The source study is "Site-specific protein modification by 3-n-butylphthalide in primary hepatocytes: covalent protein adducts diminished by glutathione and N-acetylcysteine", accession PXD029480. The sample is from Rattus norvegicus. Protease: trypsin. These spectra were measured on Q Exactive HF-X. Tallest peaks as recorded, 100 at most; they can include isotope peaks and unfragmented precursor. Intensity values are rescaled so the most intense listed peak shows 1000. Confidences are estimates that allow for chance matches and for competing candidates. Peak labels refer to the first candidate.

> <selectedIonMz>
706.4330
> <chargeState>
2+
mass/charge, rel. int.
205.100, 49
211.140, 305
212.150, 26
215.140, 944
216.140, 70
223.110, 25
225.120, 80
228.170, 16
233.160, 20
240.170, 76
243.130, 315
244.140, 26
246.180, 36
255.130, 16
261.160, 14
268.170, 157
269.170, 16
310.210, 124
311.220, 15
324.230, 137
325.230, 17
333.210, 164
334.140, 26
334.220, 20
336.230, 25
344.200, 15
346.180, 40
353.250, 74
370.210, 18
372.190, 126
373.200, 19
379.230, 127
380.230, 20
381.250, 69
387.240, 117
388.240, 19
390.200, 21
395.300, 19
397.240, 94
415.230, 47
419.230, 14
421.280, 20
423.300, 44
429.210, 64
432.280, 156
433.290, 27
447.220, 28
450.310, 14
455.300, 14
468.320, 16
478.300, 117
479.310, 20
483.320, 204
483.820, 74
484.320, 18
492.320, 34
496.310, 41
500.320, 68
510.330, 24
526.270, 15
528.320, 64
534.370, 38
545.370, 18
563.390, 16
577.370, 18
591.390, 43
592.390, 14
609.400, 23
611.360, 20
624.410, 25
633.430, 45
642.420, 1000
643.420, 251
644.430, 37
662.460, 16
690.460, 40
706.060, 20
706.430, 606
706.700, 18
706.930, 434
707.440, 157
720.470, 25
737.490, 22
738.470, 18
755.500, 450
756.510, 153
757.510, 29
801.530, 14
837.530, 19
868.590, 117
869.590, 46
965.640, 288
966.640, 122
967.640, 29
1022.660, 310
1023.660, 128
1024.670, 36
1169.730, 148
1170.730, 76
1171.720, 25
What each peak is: 215.140 a2, 225.120 b2-H2O, 228.170 y2-H2O, 243.130 b2, 246.180 y2, 261.160 internal IF, 310.210 internal PIV, 324.230 internal PIL, 325.230 internal PIL M+1, 333.210 y3, 372.190 b3-H2O, 381.250 internal GPIL, 390.200 b3, 397.240 internal PIVS, 415.230 internal IFGP, 419.230 a4, 421.280 internal PILP, 429.210 b4-H2O, 432.280 y4, 447.220 b4, 483.320 y9++, 483.820 y9++ M+1, 484.320 y9++ M+2, 496.310 internal PIVSV, 526.270 b5-H2O, 545.370 y5, 624.410 y6-H2O, 633.430 internal PILPIV, 642.420 y6, 643.420 y6 M+1, 706.430 precursor++, 706.930 precursor++ M+1, 737.490 y7-H2O, 738.470 y7-NH3, 755.500 y7, 756.510 y7 M+1, 757.510 y7 M+2, 868.590 y8, 869.590 y8 M+1, 965.640 y9, 966.640 y9 M+1, 967.640 y9 M+2, 1022.660 y10, 1023.660 y10 M+1, 1024.670 y10 M+2, 1169.730 y11, 1170.730 y11 M+1
Putative peptide: EIFGPILPIVSVK
Match confidence: 99%
Modifications: none
Monoisotopic mass: 1410.8486 Da
Bond coverage: 10 of 12
Organism: Rattus norvegicus
Order not fixed by the main ion series: E1-I2, V12-K13